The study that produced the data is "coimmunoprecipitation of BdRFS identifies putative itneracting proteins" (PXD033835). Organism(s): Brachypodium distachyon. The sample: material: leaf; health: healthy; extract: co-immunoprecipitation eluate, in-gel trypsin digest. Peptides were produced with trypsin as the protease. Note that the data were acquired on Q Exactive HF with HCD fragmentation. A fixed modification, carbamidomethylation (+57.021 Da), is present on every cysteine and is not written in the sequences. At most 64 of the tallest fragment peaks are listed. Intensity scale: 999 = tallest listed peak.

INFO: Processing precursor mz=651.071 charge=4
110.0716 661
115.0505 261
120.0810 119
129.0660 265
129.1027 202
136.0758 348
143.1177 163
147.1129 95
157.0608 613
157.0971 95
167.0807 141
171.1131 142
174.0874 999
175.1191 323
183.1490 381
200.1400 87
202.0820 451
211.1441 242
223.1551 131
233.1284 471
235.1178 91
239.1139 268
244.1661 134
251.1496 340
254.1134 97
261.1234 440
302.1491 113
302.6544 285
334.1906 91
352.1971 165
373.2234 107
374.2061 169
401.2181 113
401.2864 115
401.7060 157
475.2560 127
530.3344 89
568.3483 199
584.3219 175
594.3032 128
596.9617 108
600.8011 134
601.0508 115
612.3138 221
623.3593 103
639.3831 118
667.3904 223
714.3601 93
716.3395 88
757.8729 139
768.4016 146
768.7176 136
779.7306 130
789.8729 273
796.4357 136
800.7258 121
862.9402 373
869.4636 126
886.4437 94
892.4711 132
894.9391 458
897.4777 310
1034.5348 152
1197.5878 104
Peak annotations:
175.1191	y1
401.2864	y3
530.3344	y4
667.3904	y5
796.4357	y6
897.4777	y7
1034.5348	y8
1197.5878	y9
716.3395	y11++
789.8729	y12++
894.9391	y14++
596.9617	y14+++
800.7258	y19+++
600.8011	y19++++
202.0820	b2
757.8729	y12-CH4SO++
862.9402	y14-CH4SO++
174.0874	a2
352.1971	int(LTH)
374.2061	int(PYL)
475.2560	int(PYLT)
612.3138	int(PYLTH)
110.0716	imm(H)
120.0810	imm(F)
136.0758	imm(Y)
601.0508	y19++++ 13C
First choice: NSPYLTHPIFSM[Oxidation]YHTEHELLR
Match confidence: 0.99
Other candidates: nothing close
Mods: oxidation on M12; Elemental formula: C118H173N31O34S; Theoretical neutral mass: 2600.2482 Da; Matched intensity: 48%; Species: Brachypodium distachyon; Measured neutral mass: 2600.255 Da